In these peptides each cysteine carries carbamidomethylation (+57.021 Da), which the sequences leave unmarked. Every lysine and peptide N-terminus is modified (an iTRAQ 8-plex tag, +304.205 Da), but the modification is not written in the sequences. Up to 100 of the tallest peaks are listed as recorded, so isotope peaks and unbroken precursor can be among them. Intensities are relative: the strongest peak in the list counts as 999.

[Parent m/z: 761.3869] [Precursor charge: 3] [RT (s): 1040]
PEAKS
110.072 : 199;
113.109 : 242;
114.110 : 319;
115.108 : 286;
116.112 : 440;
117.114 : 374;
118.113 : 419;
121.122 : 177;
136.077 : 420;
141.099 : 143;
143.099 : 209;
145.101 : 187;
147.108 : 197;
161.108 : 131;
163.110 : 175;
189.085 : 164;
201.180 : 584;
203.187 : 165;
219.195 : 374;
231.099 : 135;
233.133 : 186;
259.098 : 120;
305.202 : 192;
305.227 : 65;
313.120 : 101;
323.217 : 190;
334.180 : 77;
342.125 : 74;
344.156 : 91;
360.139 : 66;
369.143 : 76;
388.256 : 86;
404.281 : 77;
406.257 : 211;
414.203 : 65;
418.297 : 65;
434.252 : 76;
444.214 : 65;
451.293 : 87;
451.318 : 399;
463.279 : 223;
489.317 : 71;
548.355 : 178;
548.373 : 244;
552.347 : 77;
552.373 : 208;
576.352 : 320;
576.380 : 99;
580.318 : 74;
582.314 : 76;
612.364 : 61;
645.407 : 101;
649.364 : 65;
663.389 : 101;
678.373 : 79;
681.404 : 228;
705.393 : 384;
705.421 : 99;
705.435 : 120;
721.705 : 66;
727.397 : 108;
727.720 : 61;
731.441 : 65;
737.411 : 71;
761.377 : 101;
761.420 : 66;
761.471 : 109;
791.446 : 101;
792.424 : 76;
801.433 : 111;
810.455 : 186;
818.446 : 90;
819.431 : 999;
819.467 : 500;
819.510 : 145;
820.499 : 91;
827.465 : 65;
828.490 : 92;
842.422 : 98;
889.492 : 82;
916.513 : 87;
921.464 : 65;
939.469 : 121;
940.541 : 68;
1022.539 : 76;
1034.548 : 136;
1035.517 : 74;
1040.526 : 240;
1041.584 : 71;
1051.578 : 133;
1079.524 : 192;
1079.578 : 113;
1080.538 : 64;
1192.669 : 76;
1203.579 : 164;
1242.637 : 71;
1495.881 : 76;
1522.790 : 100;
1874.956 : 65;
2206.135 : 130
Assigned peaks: 451.318 [y1], 552.373 [y2], 681.404 [y3], 810.455 [y4], 1040.526 [y6], 406.257 [b1], 463.279 [b2], 576.380 [b3], 705.421 [b4], 819.467 [b5], 916.513 [b6], 1079.578 [b7], 1242.637 [b8], 663.389 [y3-18], 1022.539 [y6-18], 801.433 [b5-18], 548.373 [a3], 1051.578 [a7], 360.139 [internal TEE], 414.203 [internal GLEN], 136.077 [immonium Y], 113.109 [tag reporter], 114.110 [tag reporter], 115.108 [tag reporter], 116.112 [tag reporter], 117.114 [tag reporter], 118.113 [tag reporter], 121.122 [tag reporter]
Shortlist:
1. TGLENPYYTEEETK (99%)
Modified residues: only the fixed ones | Error: -8.2 ppm | Explained intensity: 39% | Cleavages seen: 12 of 13 | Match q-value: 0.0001 | From protein: Protein TIC 214 (ycf1, A0A1C7D2B7) | Neutral mass: 2281.139 Da

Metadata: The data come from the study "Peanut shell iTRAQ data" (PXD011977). In terms of species, the sample is from Arachis hypogaea. The sample: run type: fraction series; material: shell; extract: high-pH reversed-phase peptide fraction; itraq channels: mixed treatment conditions. Enzymatic digestion was performed using trypsin. Instrument | TripleTOF 5600.